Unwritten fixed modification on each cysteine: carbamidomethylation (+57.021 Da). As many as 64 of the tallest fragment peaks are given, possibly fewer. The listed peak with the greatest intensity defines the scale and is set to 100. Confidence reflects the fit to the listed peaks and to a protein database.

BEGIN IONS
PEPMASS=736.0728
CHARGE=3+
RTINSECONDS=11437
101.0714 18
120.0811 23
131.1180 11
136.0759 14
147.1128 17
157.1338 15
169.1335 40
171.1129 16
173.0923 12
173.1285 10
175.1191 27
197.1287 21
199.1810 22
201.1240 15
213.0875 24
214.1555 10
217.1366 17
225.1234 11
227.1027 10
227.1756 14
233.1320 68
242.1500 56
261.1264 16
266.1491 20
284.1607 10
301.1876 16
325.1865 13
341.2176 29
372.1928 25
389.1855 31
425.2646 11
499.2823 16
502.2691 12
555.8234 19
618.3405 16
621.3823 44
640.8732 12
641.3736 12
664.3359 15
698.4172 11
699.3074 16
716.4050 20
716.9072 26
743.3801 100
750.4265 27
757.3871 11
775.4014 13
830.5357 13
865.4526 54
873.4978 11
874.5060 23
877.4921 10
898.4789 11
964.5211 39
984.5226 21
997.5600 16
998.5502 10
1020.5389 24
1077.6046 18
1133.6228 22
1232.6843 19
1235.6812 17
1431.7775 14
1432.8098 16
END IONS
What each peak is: a2+ (233.1320); y7+ (865.4526); y5+ (621.3823); y8+ (964.5211); b3+ (389.1855); y1+ (175.1191); y6+ (750.4265); y13++ isotope (716.9072); b2-CH4SO+ (197.1287); y13++ (716.4050); int PVS-H2O (266.1491); immonium Q (101.0714); y9+ (1077.6046); y11+ (1235.6812); y11++ (618.3405); b2+ (261.1264); b3-CH4SO+ (325.1865); b7+ (775.4014); b4+ (502.2691); b7-H2O+ (757.3871); y3+ (425.2646); int PVS (284.1607)
Plausible peptides: {"M[Oxidation]IQLTATPVSALVDEPVHIR": 0.99}
Modifications: oxidation on M1 | Chemical formula: C97H164N26O30S | Mass error: +6.3 ppm | Share of listed intensity explained: 39% | Organism: Homo sapiens

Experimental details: This one is from Homo sapiens. Sample details: method: Q Exactive, LC-MS/MS. Digestion was done with trypsin. Fragmentation: HCD.